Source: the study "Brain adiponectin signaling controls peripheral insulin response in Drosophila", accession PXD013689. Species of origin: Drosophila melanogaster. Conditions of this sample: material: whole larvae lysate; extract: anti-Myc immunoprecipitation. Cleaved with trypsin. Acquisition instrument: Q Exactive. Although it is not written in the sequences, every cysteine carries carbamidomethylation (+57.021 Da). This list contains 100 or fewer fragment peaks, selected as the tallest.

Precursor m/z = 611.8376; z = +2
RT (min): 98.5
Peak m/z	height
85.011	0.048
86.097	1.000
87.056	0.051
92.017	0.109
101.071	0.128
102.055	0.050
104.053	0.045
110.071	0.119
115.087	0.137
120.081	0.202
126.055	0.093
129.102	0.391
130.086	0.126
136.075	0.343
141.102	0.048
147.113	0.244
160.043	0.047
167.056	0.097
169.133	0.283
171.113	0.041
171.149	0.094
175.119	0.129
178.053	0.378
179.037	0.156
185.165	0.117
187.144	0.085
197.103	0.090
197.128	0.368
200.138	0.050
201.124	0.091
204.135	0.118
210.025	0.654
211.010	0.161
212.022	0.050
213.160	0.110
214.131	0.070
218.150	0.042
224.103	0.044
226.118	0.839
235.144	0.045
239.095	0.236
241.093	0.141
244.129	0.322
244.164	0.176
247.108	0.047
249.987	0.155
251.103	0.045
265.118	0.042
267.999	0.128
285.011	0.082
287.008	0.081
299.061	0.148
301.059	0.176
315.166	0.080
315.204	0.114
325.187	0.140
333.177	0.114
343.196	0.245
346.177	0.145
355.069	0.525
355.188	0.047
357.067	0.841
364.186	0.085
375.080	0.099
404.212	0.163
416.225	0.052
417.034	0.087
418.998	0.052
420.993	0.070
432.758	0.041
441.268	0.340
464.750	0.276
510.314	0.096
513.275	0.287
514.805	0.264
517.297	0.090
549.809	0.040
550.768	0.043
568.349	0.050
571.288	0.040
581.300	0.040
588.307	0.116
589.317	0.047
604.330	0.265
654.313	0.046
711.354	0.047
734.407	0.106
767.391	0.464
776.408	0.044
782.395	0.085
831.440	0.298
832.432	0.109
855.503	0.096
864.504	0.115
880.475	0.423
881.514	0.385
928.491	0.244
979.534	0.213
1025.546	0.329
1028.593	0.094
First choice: GSVVIYSLAEGK
Assignment confidence: very strong
Mods: none
Calculated monoisotopic mass: 1221.6605 Da
Precursor mass error: +0.1 ppm
Intensity explained: 35%
Backbone bonds with an ion: 9 of 11
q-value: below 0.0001
Organism: Drosophila melanogaster
Assignments: 86.097 -> L/I immonium, 102.055 -> E immonium, 129.102 -> y1-18, 130.086 -> y1-17, 136.075 -> Y immonium, 147.113 -> y1, 204.135 -> y2, 226.118 -> b3-18, 244.129 -> b3, 315.166 -> y3-18, 315.204 -> a4, 325.187 -> b4-18, 333.177 -> y3, 343.196 -> b4, 346.177 -> int(IYS-18), 364.186 -> int(IYS), 404.212 -> y4, 517.297 -> y5, 604.330 -> y6, 767.391 -> y7, 880.475 -> y8, 979.534 -> y9